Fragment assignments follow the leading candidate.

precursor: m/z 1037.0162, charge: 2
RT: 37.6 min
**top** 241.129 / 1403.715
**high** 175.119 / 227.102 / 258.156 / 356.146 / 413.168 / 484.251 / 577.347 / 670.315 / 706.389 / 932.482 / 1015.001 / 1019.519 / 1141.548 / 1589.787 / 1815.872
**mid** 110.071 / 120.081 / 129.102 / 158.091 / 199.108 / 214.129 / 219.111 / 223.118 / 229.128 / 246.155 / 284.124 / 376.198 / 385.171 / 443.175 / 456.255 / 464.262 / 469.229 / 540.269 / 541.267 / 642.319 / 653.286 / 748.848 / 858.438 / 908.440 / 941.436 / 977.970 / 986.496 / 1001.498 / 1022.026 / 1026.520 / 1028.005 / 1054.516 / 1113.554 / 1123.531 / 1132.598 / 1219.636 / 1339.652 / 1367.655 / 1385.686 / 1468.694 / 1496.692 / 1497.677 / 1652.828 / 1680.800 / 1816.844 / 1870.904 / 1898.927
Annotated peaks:
175.119 y(1) +R
246.155 y(2) +A
464.262 y(4) +AF
577.347 y(5) +L
706.389 y(6) +E
932.482 y(8) +PE
1019.519 y(9) +S
1132.598 y(10) +L
1219.636 y(11) +S
1403.715 y(13) +PS
1589.787 y(15) +GE
1815.872 y(17) +PE
908.440 y(17)(2+)
986.496 y(18)(2+) +R
258.156 b(2) +TR
484.251 b(4) +PE
541.267 b(5) +G
670.315 b(6) +E
941.436 b(9) +PSS
1054.516 b(10) +L
1141.548 b(11) +S
1367.655 b(13) +PE
1496.692 b(14) +E
748.848 b(14)(2+)
1680.800 b(16) +LA
1898.927 b(18) +FA
158.091 y(1)-NH3
229.128 y(2)-NH3
376.198 y(3)-NH3
1001.498 y(9)-H2O
1385.686 y(13)-H2O
977.970 y(18)-NH3(2+)
241.129 b(2)-NH3
653.286 b(6)-NH3
1123.531 b(11)-H2O
456.255 a(4)
642.319 a(6)
1026.520 a(10)
1113.554 a(11)
1339.652 a(13)
1468.694 a(14)
1028.005 precursor-H2O(2+)
199.108 internal PE-CO
219.111 internal AF
227.102 internal PE
284.124 internal PEG
356.146 internal PEE
413.168 internal PEGE
443.175 internal SPEE
469.229 internal PEEL
540.269 internal PEELA
120.081 imm F
Assignment: TRPEGEPSSLSPEELAFAR 99%
Modifications: none
Formula: C89H141N25O32
Cleavages seen: 15 of 18
Observed mass: 2072.018 Da
Residues whose order the peaks leave open: P3-E4, P7-S8, P12-E13

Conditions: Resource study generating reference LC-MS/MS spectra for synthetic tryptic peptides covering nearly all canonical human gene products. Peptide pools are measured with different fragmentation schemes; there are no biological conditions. Recorded for this sample: run type: standard. Ion dissociation was performed by HCD. Sample: chemically synthesised peptides.